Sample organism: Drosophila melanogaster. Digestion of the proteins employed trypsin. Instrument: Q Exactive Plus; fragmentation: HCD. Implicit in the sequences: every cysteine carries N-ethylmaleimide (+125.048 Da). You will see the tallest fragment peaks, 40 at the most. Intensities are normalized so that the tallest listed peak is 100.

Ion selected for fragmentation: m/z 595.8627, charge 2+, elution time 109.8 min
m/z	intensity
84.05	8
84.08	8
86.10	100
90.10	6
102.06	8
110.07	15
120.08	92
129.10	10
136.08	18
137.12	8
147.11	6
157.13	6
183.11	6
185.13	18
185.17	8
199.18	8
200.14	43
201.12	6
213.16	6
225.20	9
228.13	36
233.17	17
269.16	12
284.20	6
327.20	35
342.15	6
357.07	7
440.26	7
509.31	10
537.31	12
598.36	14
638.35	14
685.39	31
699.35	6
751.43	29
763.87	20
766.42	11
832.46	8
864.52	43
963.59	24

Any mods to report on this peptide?
Yes. To report: a heavy SILAC label on R10.

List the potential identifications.
NLVILEINPR[Label:13C(6)15N(4)] - very high, 99%

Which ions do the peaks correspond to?
185.13 y1, 509.31 y4, 638.35 y5, 751.43 y6, 864.52 y7, 963.59 y8, 228.13 b2, 327.20 b3, 200.14 a2, 185.17 int(LV-CO), 213.16 int(LV), 84.05 imm. E-H2O, 86.10 imm. L/I, 102.06 imm. E

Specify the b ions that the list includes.
b2 and b3.

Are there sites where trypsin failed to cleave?
No.